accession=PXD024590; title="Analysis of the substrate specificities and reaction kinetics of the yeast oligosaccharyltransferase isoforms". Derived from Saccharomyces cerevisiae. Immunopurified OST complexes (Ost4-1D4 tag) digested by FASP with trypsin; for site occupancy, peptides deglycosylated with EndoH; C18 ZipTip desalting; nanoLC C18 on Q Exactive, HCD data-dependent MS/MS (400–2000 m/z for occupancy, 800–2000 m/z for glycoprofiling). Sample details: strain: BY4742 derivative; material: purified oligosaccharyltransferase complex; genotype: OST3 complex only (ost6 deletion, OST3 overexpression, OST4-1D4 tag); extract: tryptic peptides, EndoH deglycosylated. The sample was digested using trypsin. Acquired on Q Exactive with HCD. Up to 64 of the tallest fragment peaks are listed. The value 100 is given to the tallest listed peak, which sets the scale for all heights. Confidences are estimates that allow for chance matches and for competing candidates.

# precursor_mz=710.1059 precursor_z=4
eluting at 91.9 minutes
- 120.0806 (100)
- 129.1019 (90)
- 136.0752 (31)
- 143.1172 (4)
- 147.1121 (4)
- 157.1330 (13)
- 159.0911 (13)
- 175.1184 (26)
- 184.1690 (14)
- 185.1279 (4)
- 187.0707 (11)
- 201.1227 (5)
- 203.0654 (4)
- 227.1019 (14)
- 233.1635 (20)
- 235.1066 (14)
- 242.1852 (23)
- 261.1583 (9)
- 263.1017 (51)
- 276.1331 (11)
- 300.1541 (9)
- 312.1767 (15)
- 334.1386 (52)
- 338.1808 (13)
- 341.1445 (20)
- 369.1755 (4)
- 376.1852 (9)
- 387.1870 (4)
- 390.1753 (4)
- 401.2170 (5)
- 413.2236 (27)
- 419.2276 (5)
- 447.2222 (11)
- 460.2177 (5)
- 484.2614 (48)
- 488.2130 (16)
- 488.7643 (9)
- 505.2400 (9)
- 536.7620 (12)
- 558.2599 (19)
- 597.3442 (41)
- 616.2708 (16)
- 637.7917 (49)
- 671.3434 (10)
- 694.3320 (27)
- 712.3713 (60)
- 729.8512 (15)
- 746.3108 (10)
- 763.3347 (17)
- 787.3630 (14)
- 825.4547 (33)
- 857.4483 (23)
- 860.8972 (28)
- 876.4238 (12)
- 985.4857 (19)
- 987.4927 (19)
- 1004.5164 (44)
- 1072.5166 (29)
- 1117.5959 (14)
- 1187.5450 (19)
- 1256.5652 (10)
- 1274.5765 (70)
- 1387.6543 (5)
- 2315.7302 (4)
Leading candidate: LKPENFQFIFDAISDSC[+57.0215]IDIATHR (99%)
PTMs: carbamidomethylation on C17; Calculated monoisotopic mass: 2836.3854 Da; Backbone bonds with an ion: 18 of 23; Protein's organism: Saccharomyces cerevisiae; Observed mass: 2836.394 Da
Assigned peaks: immonium F 120.0806, y11 1274.5765, y6 712.3713, FDA internal 334.1386, FD internal 263.1017, y11(2+) 637.7917, y4 484.2614, b8 1004.5164, y5 597.3442, y7 825.4547, y9 1072.5166, y15(2+) 860.8972, y12(2+) 694.3320, y3 413.2236, y1 175.1184, b2 242.1852, b7 857.4483, PEN internal 341.1445, FI-CO internal 233.1635, y10 1187.5450, b8-NH3 987.4927, y8 985.4857, PENFQF internal 763.3347, PENF internal 488.2130, PENFQ internal 616.2708, y2 312.1767, y13(2+) 729.8512, FD-CO internal 235.1066, y14(2+) 787.3630, PE internal 227.1019, b9 1117.5959, AI-CO internal 157.1330, y9(2+) 536.7620, IFDA internal 447.2222, DA internal 187.0707, FQ internal 276.1331, y11-H2O 1256.5652, IFD internal 376.1852, FI internal 261.1583, DAI internal 300.1541, IS internal 201.1227, y12 1387.6543, DAIS internal 387.1870, AI internal 185.1279, SD internal 203.0654, NFQ internal 390.1753